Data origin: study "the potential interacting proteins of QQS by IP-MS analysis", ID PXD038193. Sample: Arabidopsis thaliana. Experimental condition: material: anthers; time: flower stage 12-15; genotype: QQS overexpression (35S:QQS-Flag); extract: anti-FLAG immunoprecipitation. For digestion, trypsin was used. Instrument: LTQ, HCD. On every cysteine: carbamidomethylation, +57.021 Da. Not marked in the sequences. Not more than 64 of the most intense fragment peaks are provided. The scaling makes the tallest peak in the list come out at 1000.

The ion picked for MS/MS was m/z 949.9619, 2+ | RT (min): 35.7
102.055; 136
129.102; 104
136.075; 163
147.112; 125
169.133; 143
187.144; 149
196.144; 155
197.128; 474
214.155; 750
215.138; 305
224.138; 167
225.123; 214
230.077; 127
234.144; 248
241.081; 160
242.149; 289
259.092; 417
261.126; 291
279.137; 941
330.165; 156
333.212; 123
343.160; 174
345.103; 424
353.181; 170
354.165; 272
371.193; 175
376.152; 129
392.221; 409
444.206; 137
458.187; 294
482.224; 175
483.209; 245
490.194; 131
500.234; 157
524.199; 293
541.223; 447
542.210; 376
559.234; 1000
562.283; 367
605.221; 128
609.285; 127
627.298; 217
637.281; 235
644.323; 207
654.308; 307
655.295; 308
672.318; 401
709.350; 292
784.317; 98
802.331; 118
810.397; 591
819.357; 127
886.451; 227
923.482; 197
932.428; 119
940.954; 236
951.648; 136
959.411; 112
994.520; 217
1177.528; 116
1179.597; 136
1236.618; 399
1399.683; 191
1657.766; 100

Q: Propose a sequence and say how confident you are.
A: QIEEYGGQAITFGGDVSK (almost certain)

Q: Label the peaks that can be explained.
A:
102.055: Imm-E
129.102: y1-H2O
136.075: Imm-Y
147.112: y1
214.155: a2
224.138: b2-H2O
225.123: b2-NH3
230.077: internal GGD
234.144: y2
242.149: b2
333.212: y3
353.181: b3-H2O
354.165: b3-NH3
371.193: b3
482.224: b4-H2O
483.209: b4-NH3
500.234: b4
562.283: y6
709.350: y7
810.397: y8
923.482: y9
940.954: precursor-H2O++
959.411: b9-NH3
994.520: y10
1179.597: y12
1236.618: y13
1399.683: y14
1657.766: y16

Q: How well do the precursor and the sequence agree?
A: Calculated m/z: 949.9602; error: +1.8 ppm.

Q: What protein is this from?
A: 3-oxoacyl-[acyl-carrier-protein] reductase, chloroplastic (At1g24360, P33207), residues 120 to 137 (shared; other genes: 4).